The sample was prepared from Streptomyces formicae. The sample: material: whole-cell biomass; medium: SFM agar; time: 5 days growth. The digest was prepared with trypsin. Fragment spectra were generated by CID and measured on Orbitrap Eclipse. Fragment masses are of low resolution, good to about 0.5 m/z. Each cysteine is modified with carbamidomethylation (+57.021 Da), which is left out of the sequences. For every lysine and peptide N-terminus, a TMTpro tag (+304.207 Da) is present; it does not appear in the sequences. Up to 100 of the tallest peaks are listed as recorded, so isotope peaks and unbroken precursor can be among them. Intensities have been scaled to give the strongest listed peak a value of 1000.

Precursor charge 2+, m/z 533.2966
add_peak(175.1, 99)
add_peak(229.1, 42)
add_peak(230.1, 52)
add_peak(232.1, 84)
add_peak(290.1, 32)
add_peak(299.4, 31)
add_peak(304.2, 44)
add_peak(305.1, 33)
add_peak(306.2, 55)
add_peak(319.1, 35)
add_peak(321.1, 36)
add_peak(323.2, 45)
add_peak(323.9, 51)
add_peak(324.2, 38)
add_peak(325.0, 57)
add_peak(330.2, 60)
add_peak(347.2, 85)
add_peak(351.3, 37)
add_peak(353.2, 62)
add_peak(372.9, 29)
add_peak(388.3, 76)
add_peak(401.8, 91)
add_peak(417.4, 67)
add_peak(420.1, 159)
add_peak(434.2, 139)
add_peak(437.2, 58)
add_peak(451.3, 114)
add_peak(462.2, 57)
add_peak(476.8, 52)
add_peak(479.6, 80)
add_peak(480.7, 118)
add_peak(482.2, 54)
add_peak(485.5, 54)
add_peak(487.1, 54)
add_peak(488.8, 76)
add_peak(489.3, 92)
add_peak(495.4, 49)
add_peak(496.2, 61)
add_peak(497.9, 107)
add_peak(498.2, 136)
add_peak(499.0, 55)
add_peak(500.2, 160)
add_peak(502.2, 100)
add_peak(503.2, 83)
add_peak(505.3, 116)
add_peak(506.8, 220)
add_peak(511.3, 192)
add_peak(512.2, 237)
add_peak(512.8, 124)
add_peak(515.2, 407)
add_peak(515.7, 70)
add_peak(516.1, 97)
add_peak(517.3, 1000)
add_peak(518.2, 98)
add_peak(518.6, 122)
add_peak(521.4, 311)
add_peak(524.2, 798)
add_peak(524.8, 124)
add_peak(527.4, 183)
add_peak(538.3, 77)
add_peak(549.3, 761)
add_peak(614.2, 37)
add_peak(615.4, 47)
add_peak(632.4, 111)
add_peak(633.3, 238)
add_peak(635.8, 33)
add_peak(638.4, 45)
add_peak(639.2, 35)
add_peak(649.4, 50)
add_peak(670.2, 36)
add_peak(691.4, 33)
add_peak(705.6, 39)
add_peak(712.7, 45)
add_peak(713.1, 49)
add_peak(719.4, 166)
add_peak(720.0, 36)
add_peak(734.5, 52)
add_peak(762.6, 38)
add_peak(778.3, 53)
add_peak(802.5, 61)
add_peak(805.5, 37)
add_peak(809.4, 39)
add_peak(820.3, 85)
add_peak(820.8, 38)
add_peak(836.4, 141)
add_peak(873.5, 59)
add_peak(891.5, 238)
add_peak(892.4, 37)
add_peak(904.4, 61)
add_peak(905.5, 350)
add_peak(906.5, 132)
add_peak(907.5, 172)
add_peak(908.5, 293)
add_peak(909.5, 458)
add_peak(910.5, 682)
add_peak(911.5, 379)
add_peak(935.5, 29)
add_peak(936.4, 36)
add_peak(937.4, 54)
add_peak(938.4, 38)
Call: EDGLTAR
Confidence: 0.95
Mods: only the fixed ones
Mass error: -0.0 ppm
Matched intensity: 33%
Backbone bonds with an ion: 5 of 6
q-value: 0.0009
Protein's organism: Streptomyces formicae
Precursor neutral mass: 1064.579 Da
Stretches of unproven order: G3-L4
Peak labels:
ion	m/z
y5	517.3
precursor-H2O²⁺	524.2
b2	549.3
a2	521.4
b6	891.5
b4	719.4
b1	434.2
y6	632.4
y1	175.1
y5 13C	518.2
y3	347.2
b5	820.3
b5-H2O	802.5
y3-NH3	330.2
b6-H2O	873.5
b6 13C	892.4
a4	691.4